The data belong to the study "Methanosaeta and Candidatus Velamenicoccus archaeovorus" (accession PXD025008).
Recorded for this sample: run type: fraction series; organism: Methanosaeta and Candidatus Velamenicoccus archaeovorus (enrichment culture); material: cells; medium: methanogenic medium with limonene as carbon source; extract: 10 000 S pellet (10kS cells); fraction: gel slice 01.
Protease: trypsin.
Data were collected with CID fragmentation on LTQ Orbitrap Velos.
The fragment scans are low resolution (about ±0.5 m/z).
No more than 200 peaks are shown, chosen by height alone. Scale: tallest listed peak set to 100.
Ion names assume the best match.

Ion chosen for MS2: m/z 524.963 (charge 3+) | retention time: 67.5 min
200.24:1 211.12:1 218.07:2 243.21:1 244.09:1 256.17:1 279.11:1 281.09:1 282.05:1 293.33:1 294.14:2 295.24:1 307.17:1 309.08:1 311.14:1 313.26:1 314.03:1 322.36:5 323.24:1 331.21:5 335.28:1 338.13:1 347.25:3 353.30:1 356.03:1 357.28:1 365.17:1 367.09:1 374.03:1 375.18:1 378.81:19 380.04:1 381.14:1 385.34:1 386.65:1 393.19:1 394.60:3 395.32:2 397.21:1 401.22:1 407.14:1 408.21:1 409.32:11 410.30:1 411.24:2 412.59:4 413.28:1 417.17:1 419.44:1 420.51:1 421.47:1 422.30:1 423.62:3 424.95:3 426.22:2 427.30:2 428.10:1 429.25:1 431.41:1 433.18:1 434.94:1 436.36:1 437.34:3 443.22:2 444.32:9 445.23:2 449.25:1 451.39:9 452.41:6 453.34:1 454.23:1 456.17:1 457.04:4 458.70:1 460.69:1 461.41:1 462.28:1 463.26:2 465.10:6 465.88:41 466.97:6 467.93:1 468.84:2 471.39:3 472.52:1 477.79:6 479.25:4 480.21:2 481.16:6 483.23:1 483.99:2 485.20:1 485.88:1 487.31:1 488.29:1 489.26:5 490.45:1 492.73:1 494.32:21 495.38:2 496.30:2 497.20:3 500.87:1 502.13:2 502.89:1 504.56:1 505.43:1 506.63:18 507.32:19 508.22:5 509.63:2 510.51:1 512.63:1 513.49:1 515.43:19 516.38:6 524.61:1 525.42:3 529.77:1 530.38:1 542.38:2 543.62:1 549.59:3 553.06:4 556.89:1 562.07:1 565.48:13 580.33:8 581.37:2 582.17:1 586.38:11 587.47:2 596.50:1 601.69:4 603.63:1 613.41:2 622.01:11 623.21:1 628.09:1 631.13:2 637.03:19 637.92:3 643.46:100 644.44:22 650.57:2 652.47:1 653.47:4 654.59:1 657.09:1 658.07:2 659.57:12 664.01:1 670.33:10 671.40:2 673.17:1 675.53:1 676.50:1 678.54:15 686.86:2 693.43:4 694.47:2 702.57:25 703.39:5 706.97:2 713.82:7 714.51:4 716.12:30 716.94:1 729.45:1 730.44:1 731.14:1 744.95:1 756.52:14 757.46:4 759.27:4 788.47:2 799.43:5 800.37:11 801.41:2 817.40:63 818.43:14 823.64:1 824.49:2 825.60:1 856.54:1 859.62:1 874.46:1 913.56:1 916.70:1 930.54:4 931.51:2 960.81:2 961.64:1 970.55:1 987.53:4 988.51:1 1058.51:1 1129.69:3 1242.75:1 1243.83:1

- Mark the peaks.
  y2 (218.07), y3 (331.21), y4 (444.32), y5 (515.43), y6 (586.38), y7 (643.46), y8 (756.52), y8^2+ (378.81), y14^2+ (659.57), y15^2+ (716.12), b6 (542.38), b8 (670.33), b9 (817.40), b10 (930.54), b10^2+ (465.88), b11 (987.53), b11^2+ (494.32), b13^2+ (565.48), b15^2+ (678.54), b9-H2O (799.43), b9-NH3 (800.37), b9^2+ or b5-H2O (409.32), b14^2+ or y13-H2O^2+ (622.01), y4 13C (445.23), y6 13C (587.47), y7 13C (644.44), b8 13C (671.40), y8 13C (757.46), b9-NH3 13C (801.41), b9 13C (818.43), b10 13C (931.51), b11 13C (988.51)

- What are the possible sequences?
  AALGNDAGFLGAALLAK (secure, 99%)